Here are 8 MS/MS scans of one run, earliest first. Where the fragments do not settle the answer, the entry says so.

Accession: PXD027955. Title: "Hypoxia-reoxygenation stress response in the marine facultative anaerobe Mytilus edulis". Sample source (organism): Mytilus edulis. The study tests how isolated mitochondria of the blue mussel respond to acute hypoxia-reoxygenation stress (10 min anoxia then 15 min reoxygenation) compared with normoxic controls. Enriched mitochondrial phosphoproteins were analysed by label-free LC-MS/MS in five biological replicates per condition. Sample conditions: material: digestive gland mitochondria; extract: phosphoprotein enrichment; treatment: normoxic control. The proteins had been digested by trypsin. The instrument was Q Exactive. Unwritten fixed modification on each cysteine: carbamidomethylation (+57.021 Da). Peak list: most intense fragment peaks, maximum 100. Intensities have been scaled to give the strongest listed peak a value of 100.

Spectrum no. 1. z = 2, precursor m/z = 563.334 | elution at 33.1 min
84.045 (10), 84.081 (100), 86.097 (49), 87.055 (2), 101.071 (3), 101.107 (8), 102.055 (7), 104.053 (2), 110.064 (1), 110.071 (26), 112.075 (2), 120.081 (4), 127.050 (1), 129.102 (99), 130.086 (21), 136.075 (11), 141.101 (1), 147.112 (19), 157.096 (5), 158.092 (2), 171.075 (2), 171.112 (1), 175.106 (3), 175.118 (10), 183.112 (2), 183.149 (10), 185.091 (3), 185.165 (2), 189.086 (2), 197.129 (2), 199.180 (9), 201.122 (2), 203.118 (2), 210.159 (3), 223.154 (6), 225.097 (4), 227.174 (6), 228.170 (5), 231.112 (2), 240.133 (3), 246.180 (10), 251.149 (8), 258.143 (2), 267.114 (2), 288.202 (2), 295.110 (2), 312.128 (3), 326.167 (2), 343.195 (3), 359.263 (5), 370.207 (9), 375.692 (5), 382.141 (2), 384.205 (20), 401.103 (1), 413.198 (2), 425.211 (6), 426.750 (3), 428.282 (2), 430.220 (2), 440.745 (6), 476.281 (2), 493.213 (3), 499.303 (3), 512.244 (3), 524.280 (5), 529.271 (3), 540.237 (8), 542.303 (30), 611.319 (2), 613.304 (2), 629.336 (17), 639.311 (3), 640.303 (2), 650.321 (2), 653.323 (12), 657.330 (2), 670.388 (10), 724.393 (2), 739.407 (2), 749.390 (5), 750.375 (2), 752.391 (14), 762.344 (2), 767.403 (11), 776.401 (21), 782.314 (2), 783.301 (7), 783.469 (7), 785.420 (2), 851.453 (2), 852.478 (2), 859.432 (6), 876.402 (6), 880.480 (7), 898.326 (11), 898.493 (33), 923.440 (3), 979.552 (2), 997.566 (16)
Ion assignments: no ion series assigned
Interpretation: no reliable match

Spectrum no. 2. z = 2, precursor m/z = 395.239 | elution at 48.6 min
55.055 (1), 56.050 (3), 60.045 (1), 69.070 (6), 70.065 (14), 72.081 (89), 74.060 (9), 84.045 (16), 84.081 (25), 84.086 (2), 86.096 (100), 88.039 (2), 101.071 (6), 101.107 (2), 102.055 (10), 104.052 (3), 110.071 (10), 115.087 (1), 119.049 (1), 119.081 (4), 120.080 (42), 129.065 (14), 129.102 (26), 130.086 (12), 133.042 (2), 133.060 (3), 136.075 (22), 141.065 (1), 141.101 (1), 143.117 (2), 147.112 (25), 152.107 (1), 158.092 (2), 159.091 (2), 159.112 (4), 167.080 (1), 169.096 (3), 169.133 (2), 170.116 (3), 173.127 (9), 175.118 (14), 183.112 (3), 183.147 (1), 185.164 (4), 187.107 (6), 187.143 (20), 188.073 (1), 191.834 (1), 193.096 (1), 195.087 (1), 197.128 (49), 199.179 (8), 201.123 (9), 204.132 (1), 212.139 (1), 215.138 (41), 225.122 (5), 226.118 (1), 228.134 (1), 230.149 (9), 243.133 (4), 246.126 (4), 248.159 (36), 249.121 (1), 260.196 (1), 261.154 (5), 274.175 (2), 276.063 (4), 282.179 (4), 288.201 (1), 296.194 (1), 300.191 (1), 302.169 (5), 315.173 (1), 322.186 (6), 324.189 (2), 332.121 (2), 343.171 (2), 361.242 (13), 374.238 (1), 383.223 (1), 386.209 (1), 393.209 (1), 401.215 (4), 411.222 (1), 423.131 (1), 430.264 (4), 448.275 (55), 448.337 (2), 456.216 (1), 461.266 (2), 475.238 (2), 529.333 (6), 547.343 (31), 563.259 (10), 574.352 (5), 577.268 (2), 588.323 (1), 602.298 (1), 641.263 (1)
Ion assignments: y1 +K (147.11); y2 +T (248.16); y3 +L (361.24); y4 +S (448.28); y5 +V (547.34); y5++ (274.18); b2 +EI (243.13); y1-H2O (129.10); y1-NH3 (130.09); y2-H2O (230.15); y4-H2O (430.26); y5-H2O (529.33); b2-H2O (225.12); b3-H2O (324.19); b4-H2O (411.22); a1 (102.06); a2 (215.14); int VS-CO (159.11); int VS-H2O (169.10); int SL-CO (173.13); int SL-H2O (183.11); int VS (187.11); int SL (201.12); int IVS-H2O (282.18); int IVS (300.19); int SLT (302.17); immonium S (60.05); immonium V (72.08); immonium T (74.06); immonium E-H2O (84.05); immonium K-NH3 (84.08); immonium L/I (86.10); immonium K (101.11)
Interpretation: EIVSLTK (confidence 85%)

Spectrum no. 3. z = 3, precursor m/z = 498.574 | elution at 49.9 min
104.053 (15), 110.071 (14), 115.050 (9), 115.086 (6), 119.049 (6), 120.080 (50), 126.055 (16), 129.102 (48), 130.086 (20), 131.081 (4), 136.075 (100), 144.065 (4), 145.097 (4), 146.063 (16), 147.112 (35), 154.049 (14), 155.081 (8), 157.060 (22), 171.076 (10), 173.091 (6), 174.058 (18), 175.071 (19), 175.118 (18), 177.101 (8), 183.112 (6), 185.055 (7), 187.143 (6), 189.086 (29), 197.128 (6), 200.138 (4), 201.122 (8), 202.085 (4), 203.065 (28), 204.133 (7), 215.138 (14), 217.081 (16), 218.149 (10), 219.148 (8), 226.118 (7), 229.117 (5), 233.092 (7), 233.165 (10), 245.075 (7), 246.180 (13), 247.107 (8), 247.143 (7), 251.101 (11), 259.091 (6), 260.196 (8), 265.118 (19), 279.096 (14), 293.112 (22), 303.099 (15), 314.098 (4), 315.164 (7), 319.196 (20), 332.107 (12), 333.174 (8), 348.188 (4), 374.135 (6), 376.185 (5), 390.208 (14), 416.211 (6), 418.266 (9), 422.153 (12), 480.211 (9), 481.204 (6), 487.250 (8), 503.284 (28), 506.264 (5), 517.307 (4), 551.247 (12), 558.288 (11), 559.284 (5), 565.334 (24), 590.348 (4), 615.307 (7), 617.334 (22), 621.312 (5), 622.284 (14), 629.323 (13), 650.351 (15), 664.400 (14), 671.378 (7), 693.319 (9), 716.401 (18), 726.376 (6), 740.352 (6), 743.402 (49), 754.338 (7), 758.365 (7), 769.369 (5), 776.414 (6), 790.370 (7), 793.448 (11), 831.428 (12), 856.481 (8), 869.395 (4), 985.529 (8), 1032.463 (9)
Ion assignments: y1 +K (147.11); y2 +V (246.18); y4 +RD (517.31); y6 +PE (743.40); y7 +I (856.48); y8 +E (985.53); b2 +SE (217.08); y1-H2O (129.10); y1-NH3 (130.09); y5-NH3 (629.32); y5-NH3++ (315.16); y6-NH3 (726.38); a2 (189.09); int EYE (422.15); immonium Y (136.08)
Interpretation: SEYEEIPERDVK (confidence 95%)
Another precursor seems to contribute: YDVNISQR/2 at m/z 497.75, with y1 (175.12); b2 (279.10); y3 (390.21); y5 (617.33); y6 (716.40); y7 (831.43)

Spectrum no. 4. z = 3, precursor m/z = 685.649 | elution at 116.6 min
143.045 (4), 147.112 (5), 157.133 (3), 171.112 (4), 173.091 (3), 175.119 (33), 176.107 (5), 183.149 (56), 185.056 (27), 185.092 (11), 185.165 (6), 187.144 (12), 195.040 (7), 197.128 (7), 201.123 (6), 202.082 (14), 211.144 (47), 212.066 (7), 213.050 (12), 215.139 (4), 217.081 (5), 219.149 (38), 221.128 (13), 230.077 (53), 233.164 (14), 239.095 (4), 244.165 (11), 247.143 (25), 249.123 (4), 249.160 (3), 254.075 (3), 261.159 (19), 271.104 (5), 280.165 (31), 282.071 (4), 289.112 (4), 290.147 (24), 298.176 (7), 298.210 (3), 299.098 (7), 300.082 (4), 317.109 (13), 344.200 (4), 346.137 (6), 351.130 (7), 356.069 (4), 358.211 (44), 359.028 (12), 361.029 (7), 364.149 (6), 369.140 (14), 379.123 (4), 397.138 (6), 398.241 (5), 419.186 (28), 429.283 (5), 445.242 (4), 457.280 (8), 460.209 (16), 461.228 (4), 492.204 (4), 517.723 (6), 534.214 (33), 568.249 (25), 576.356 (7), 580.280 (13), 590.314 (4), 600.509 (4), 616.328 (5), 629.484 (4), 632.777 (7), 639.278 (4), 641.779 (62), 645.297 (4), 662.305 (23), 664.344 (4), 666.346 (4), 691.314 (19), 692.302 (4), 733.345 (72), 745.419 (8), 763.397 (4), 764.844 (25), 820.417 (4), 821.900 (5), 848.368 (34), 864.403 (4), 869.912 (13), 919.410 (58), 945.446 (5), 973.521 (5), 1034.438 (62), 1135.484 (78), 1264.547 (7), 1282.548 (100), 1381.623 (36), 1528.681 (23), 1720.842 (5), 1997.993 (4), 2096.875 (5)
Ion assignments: no ion series assigned
Interpretation: unknown

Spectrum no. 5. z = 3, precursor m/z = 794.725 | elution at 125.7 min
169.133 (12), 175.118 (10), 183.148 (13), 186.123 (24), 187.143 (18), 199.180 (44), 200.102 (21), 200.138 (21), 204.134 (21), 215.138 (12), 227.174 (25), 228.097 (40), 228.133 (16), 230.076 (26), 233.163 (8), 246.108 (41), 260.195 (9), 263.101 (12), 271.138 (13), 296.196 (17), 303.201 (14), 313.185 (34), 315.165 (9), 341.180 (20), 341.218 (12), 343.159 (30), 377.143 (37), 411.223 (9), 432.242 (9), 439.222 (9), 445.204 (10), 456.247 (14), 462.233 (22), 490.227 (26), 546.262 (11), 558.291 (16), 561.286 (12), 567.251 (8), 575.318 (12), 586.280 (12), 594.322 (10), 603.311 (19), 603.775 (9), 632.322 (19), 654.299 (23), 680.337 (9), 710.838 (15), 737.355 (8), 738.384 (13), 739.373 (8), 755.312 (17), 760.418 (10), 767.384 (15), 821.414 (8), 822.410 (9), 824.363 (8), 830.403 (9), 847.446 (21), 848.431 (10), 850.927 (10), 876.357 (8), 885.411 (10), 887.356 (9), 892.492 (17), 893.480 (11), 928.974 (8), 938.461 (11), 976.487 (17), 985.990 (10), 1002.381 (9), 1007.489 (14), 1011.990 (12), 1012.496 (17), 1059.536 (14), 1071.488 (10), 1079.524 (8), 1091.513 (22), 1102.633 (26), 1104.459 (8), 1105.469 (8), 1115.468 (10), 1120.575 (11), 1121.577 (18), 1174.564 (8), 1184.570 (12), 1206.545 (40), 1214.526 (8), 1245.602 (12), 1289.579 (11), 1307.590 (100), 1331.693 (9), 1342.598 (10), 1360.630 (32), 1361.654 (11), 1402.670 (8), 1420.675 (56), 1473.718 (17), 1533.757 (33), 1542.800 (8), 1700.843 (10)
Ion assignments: no ion series assigned
Interpretation: none found
A peptide near this m/z would explain some peaks: SGTIFDNILITDDESKAEEVGK/3 at m/z 794.39, with y2 (204.13); b3 (246.11); y3 (303.20); y4 (432.24); y5 (561.29); y6 (632.32); y7 (760.42); y8 (847.45); y11 (1206.55); y12 (1307.59); y13 (1420.68); y14 (1533.76)

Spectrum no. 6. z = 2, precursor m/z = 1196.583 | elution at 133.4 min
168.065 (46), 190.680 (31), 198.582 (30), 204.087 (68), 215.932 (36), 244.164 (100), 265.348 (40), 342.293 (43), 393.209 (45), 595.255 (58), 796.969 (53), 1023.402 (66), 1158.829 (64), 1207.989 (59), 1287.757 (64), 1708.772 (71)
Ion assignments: y2 +PK (244.16)
Interpretation: QMYRETM[+15.9949]NM[+15.9949]VPERLLHSPK (confidence 15%); alternatively QM[+15.9949]YRETMNM[+15.9949]VPERLLHSPK (confidence 15%); alternatively QM[+15.9949]YRETM[+15.9949]NMVPERLLHSPK (confidence 5%)

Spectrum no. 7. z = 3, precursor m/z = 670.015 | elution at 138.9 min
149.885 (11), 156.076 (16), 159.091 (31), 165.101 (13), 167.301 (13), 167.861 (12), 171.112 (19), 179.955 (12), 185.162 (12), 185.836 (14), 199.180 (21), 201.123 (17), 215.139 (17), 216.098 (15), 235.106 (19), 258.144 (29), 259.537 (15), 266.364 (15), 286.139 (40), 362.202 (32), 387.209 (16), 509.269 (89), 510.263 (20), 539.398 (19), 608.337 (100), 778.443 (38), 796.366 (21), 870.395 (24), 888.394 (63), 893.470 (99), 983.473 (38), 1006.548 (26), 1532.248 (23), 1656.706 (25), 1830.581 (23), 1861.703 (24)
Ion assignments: no ion series assigned
Interpretation: unknown

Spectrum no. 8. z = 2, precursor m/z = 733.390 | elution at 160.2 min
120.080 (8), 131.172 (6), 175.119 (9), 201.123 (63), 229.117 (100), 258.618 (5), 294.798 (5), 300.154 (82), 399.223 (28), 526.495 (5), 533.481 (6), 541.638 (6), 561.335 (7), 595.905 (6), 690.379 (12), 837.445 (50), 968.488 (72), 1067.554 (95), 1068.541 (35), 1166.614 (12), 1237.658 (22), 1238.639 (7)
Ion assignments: no ion series assigned
Interpretation: unassigned